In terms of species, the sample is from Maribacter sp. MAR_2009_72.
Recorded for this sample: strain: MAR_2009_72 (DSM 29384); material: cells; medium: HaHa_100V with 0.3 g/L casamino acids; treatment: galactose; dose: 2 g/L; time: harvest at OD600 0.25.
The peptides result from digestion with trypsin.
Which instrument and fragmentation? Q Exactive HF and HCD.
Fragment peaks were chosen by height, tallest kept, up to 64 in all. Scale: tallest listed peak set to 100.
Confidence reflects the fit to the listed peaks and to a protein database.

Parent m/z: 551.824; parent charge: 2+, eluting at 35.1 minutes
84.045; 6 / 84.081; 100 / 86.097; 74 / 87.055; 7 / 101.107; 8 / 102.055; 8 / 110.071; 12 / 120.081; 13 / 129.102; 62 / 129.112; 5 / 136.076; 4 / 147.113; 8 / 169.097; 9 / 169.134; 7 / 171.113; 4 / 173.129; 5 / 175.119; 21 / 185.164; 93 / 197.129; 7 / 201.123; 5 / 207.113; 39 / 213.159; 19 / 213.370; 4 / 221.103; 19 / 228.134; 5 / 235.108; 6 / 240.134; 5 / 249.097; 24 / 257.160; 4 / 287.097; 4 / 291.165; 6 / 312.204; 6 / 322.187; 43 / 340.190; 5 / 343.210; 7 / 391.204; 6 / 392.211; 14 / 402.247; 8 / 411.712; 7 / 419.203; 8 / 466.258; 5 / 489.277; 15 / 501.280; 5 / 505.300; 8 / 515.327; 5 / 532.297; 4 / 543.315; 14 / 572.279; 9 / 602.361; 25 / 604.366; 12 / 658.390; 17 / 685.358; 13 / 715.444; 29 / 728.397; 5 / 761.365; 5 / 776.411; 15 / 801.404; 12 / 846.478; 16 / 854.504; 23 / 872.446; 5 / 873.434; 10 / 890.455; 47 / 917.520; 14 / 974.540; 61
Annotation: 84.081 K-NH3 immonium; 86.097 L/I immonium; 87.055 N immonium; 101.107 a1+; 129.112 R immonium; 169.097 b2-NH3+; 175.119 y1+; 240.134 b3-NH3+; 257.160 b3+; 489.277 y4+; 501.280 b5+; 543.315 parent-NH3++; 602.361 y5+; 715.444 y6+; 846.478 y7+; 917.520 y8+; 974.540 y9+
Best candidate: KGAMLINLSR, probability 99%
Modified residues: none; Theoretical neutral mass: 1101.6328 Da; Intensity explained: 39%; Bonds covered: 7 of 9